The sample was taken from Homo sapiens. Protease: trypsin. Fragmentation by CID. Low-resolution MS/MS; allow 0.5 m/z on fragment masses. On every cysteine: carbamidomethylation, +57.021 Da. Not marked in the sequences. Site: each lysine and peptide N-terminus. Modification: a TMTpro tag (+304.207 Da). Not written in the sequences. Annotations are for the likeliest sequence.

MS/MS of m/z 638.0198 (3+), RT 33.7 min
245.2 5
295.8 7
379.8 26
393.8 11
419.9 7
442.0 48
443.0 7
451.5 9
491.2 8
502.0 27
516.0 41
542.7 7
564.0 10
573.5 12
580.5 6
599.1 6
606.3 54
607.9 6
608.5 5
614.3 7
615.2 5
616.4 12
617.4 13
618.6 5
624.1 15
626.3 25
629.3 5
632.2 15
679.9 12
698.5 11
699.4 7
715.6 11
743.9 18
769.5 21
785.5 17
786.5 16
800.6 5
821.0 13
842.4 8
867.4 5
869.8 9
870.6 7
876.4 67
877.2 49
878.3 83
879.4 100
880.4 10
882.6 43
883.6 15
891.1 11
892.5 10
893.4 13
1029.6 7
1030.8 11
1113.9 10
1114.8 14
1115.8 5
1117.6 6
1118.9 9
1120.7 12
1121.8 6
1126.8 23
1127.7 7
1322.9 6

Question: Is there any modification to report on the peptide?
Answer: No, none.

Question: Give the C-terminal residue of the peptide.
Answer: Arginine, i.e. R.

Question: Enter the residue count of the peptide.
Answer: 16 residues long.

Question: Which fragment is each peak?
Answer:
698.5	y8
785.5	y9 +S
882.6	y10 +P
442.0	y10^2+
1029.6	y11 +F
1126.8	y12 +P
564.0	y12^2+
1322.9	y14 +PV
295.8	b2^2+ +RE
1030.8	b6
607.9	b8^2+ +PS
679.9	b10^2+ +GS
715.6	b11^2+ +A
743.9	b12^2+ +G
821.0	b14^2+ +PG
869.8	b15^2+ +P
573.5	b2-17
769.5	b4-17
599.1	b8-18^2+
632.2	precursor-18^3+

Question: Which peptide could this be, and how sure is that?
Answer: REPVPFPSGSAGPGPR 99%